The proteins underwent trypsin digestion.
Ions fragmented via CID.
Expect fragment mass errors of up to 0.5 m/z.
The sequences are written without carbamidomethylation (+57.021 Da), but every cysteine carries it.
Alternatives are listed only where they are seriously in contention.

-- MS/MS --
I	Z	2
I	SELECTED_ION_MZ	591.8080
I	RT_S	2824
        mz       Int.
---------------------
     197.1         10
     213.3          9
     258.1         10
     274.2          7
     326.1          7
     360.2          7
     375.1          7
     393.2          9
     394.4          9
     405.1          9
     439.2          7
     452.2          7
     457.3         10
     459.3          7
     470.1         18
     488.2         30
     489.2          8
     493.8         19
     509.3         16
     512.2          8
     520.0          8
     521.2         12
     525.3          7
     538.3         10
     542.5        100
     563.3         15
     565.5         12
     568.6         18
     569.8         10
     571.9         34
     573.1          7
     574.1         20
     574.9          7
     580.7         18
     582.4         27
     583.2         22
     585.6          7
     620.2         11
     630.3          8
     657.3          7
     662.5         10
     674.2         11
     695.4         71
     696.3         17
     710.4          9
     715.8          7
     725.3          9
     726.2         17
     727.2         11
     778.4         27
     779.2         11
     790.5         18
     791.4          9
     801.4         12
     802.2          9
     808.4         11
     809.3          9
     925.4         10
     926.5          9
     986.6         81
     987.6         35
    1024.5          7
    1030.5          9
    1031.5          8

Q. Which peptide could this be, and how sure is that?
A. SADTLWDIQK(+6) [high, 99%]

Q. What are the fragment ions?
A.
695.4	y(5)+
488.2	b(5)+
470.1	b(5)-H2O+
696.3	y(5)+ M+1
509.3	y(4)+
674.2	b(6)+
808.4	y(6)+
1030.5	b(9)+
394.4	y(3)+
489.2	b(5)+ M+1
1024.5	y(8)+
657.3	b(6)-NH3+
274.2	b(3)+
375.1	b(4)+